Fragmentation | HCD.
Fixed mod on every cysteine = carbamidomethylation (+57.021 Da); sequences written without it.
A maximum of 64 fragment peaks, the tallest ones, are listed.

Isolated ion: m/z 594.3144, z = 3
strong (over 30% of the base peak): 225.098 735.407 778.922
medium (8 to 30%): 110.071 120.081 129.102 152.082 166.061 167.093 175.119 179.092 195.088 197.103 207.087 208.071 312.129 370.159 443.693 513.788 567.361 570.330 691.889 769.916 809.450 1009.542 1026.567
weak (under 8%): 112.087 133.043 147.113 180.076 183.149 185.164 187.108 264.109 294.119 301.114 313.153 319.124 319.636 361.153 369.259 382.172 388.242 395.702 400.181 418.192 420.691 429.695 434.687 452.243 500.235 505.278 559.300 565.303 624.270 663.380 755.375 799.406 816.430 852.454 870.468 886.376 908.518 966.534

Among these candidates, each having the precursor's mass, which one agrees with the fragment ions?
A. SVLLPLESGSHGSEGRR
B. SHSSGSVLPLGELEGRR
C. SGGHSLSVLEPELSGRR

Option B, SHSSGSVLPLGELEGRR.

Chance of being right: 99%
Marked peaks: 175.119: y1, 388.242: y3, 816.430: y7, 1026.567: y9, 513.788: y9++, 570.330: y10++, 663.380: y12++, 691.889: y13++, 735.407: y14++, 778.922: y15++, 565.303: y16+++, 225.098: b2, 312.129: b3, 755.375: b8, 799.406: y7-NH3, 1009.542: y9-NH3, 505.278: y9-NH3++, 769.916: y15-H2O++, 207.087: b2-H2O, 294.119: b3-H2O, 624.270: b7-H2O, 197.103: a2, 187.108: int(SV), 319.124: int(SSGS), 110.071: immonium H, 112.087: immonium R-NH3